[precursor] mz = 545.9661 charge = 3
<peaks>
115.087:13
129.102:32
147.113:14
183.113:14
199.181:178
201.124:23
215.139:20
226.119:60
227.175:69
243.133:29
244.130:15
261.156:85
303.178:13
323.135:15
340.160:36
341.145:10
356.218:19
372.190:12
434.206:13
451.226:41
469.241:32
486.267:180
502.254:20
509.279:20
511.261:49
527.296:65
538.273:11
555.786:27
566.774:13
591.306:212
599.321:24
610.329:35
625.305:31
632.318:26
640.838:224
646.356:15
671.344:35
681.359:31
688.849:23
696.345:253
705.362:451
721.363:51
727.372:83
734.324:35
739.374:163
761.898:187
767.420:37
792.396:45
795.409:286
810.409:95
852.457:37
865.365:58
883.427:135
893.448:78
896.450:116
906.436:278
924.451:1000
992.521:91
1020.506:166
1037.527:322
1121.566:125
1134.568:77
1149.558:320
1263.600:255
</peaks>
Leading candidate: LLEVAARPDANPQNK
Estimated confidence: 99%
Alternatives: none
PTMs: none
Chemical formula: C70H118N22O23
Calculated monoisotopic mass: 1634.8740 Da
Cleavages seen: 10 of 14
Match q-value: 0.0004
Neutral mass: 1634.876 Da
Stretches of unproven order: A6-R7, P8-D9, A10-N11, P12-Q13
Fragment matches: 129.102 y1-H2O, 147.113 y1, 199.181 a2, 227.175 b2, 244.130 y2-NH3, 261.156 y2, 340.160 internal NPQ, 356.218 b3, 372.190 y3-NH3, 469.241 y4-NH3, 486.267 y4, 511.261 y9-H2O 2+, 555.786 y10 2+, 591.306 y11 2+, 640.838 y12 2+, 671.344 y6, 705.362 y13 2+, 761.898 y14 2+, 883.427 y8

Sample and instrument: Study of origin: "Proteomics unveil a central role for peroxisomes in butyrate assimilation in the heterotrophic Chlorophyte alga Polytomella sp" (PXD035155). Species sampled: Polytomella sp. SAG 198.80. Sample conditions: strain: SAG 198.80; material: cells; medium: HAP medium with acetate (1 gC/L); time: exponential growth phase. The enzyme used for digestion was trypsin. Acquisition was done on Q Exactive HF.